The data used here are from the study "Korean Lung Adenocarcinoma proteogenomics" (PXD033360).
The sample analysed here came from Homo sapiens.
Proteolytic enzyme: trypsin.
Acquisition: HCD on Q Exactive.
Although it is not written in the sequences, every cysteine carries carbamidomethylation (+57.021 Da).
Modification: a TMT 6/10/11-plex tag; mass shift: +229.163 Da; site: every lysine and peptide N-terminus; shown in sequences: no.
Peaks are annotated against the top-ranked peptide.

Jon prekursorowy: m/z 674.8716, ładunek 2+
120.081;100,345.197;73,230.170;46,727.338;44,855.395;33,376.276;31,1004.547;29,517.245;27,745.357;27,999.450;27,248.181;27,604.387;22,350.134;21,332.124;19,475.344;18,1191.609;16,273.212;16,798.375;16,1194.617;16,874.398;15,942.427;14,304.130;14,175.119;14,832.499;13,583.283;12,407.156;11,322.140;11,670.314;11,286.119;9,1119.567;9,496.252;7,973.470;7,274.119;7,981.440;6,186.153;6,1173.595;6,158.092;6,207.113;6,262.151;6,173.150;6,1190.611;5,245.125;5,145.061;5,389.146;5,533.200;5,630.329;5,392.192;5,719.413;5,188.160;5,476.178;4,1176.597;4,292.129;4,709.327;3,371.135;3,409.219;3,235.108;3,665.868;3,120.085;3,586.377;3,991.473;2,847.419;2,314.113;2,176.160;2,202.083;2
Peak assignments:
  376.276 y_1
  475.344 y_2
  604.387 y_3
  719.413 y_4
  832.499 y_5
  1004.547 y_7
  345.197 b_1
  517.245 b_3
  630.329 b_4
  745.357 b_5
  874.398 b_6
  973.470 b_7
  586.377 y_3-H2O
  665.868 parent-H2O++
  230.170 whole tag
Interpretation: N[Deamidated]GDLDEVK
Match confidence: 0.99
Mods: deamidation on N1; Formula: C52[13C]8H99N11[15N]2O21; Calculated mass: 1347.7288 Da; Precursor mass error: -0.1 ppm; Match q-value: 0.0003; Protein match: Myotrophin (MTPN, P58546); Location: 12-19